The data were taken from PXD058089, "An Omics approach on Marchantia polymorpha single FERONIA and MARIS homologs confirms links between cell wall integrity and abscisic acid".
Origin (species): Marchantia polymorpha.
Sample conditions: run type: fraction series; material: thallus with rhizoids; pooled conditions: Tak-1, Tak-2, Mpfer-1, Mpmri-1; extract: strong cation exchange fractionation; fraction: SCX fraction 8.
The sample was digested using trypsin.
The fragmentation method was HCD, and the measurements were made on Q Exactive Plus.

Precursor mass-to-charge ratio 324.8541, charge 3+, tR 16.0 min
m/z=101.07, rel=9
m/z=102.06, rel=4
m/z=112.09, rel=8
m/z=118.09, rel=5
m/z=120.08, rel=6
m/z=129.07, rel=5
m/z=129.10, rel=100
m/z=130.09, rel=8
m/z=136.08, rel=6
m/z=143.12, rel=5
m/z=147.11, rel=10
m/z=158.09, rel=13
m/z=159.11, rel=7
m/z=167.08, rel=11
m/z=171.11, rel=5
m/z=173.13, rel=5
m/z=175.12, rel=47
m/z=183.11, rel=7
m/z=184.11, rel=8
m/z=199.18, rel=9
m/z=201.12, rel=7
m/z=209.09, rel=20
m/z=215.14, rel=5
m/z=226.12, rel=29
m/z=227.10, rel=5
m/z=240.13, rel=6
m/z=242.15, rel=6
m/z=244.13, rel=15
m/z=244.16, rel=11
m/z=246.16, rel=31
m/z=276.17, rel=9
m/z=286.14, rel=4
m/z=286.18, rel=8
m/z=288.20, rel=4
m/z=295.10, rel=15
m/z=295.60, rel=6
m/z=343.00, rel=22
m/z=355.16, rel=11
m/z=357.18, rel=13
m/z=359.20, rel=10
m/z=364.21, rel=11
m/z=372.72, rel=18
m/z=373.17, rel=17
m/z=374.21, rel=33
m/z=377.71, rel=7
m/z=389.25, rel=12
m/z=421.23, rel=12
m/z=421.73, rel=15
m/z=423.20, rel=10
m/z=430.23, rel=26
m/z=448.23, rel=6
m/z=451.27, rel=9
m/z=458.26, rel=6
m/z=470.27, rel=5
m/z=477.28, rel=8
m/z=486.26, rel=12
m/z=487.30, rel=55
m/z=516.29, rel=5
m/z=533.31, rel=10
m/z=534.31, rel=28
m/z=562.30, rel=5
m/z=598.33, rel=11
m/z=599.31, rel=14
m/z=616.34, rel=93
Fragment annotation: [(175.12, "y1"), (246.16, "y2"), (374.21, "y3"), (487.30, "y4"), (616.34, "y5"), (372.72, "y6++"), (430.23, "y7++"), (486.26, "b4"), (364.21, "b6++"), (158.09, "y1-NH3"), (357.18, "y3-NH3"), (470.27, "y4-NH3"), (598.33, "y5-H2O"), (599.31, "y5-NH3"), (421.23, "y7-H2O++"), (421.73, "y7-NH3++"), (201.12, "a2"), (458.26, "a4"), (242.15, "int IQ"), (244.13, "int DK"), (355.16, "int DKE-H2O"), (373.17, "int DKE"), (101.07, "Imm-Q"), (102.06, "Imm-E"), (112.09, "Imm-R-NH3")]
First choice: LDKEIQAR - firm, 99%
Modified residues: none; Elemental formula: C41H73N13O14; Error: +0.5 ppm; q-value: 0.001; Measured neutral mass: 971.540 Da; Stretches of unproven order: none